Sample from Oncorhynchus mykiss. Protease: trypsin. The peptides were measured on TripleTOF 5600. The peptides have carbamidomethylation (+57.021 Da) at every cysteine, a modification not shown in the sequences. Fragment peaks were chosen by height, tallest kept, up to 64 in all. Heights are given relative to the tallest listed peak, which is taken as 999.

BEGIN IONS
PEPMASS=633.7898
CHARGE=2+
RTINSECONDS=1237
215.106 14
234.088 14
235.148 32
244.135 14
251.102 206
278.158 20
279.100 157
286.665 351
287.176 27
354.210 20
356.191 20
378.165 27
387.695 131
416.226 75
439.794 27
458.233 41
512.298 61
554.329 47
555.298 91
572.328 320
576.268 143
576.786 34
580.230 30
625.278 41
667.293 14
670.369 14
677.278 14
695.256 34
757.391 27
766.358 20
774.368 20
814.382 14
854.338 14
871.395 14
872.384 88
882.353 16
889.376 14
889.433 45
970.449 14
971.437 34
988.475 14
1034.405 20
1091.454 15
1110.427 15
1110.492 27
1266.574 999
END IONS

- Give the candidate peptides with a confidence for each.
  * DYVDSDPSGRR | very high

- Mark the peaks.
  572.33 = y5, 286.67 = y5^2+, 387.70 = y7^2+, 988.48 = y9, 576.27 = y10^2+, 279.10 = b2, 378.17 = b3, 580.23 = b5, 695.26 = b6, 555.30 = y5-17, 278.16 = y5-17^2+, 871.40 = y8-18, 872.38 = y8-17, 971.44 = y9-17, 251.10 = a2, 625.28 = precursor-17^2+, 1266.57 = precursor

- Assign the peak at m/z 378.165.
  The peak at m/z 378.165 is b3: the first 3 residues (DYV), charge 1+.

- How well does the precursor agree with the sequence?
  From the calculated m/z, 633.7891, an error of +1.1 ppm follows.